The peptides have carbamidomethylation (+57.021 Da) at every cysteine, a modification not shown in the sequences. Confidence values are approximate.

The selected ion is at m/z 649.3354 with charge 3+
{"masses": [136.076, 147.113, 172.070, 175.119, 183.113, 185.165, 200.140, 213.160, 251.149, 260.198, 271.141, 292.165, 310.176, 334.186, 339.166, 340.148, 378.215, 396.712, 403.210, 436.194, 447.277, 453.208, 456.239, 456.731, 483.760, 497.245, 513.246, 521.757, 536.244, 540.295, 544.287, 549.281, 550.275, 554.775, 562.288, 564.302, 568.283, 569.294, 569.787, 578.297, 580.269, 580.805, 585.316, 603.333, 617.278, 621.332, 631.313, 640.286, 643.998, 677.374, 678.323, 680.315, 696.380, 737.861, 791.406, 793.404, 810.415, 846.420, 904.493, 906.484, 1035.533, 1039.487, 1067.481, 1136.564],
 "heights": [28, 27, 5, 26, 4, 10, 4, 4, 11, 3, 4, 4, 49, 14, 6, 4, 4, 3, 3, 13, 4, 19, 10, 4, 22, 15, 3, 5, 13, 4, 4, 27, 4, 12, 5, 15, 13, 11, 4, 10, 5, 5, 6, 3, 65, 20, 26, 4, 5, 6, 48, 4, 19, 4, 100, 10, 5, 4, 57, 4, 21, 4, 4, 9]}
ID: RPQDAKNTMILEICTR - secure
Modifications: only the fixed ones | Calculated mass: 1944.9874 Da | Bonds covered: 11 of 15 | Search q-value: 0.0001 | Order not fixed by the main ion series: R1-D4, C14-T15
Identified fragments: [(175.119, "y1"), (200.140, "internal-AK"), (396.712, "b7-H2O^2+"), (436.194, "y3"), (456.239, "b8^2+"), (497.245, "b4"), (513.246, "b9-NH3^2+"), (521.757, "b9^2+"), (549.281, "y4"), (550.275, "b5-H2O"), (568.283, "b5"), (569.294, "b10-H2O^2+"), (569.787, "b10-NH3^2+"), (578.297, "b10^2+"), (678.323, "y5"), (696.380, "b6"), (791.406, "y6"), (793.404, "b7-NH3"), (810.415, "b7"), (904.493, "y7"), (1035.533, "y8"), (1136.564, "y9")]

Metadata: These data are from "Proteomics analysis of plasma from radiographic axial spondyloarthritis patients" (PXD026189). The biological material was derived from Homo sapiens. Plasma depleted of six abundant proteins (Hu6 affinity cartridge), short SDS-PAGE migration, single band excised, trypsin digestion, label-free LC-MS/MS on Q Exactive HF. Conditions of this sample: material: depleted plasma; time: baseline; treatment: none (pre-treatment); clinical group: axial spondyloarthritis, responder. Enzyme used for proteolysis: trypsin. The mass spectrometer used for acquisition was Q Exactive HF.